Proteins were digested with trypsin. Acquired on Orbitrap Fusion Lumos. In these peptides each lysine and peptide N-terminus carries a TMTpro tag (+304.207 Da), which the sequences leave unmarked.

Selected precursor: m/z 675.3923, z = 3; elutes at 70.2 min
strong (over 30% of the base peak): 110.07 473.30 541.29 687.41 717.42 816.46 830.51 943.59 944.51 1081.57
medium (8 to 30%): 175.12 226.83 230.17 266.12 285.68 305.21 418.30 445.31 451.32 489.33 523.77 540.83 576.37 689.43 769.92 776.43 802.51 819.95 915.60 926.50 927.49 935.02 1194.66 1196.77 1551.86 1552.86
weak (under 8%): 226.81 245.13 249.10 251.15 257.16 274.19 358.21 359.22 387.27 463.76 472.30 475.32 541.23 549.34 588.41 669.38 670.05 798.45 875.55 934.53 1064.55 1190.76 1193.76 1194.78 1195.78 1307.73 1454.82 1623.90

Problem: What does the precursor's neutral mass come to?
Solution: Using (m/z − 1.00728) × 3, the mass is 2023.155 Da.

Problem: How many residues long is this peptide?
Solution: The peptide is 15 residues long.

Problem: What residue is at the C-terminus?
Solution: Residue: arginine (R).

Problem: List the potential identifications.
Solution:
* PAPFLIHQESNVIVR [0.99]

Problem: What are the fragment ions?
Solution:
110.07 → imm. H
175.12 → y1
245.13 → PF internal
251.15 → IH internal
257.16 → y2-NH3
266.12 → HQ internal
274.19 → y2
305.21 → whole tag
358.21 → PFL internal
387.27 → y3
445.31 → a2
463.76 → y8-H2O^2
473.30 → b2
540.83 → b7^2
541.29 → y9^2
669.38 → b9^2
687.41 → y6
689.43 → a4
717.42 → b4
769.92 → b11^2
776.43 → y13^2
798.45 → y7-H2O
802.51 → a5
816.46 → y7
830.51 → b5
915.60 → a6
926.50 → y8-H2O
927.49 → y8-NH3
943.59 → b6
944.51 → y8
1064.55 → y9-NH3
1081.57 → y9
1194.66 → y10
1307.73 → y11
1454.82 → y12
1551.86 → y13
1552.86 → y13 iso1

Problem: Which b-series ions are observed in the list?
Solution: b2, b4, b5, b6, b7, b9 and b11.

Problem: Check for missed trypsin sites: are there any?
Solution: None present.

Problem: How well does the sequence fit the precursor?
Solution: Theoretical m/z = 675.3919, thus error = +0.6 ppm.

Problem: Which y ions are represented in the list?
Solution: y1, y2, y3, y6, y7, y8, y9, y10, y11, y12 and y13.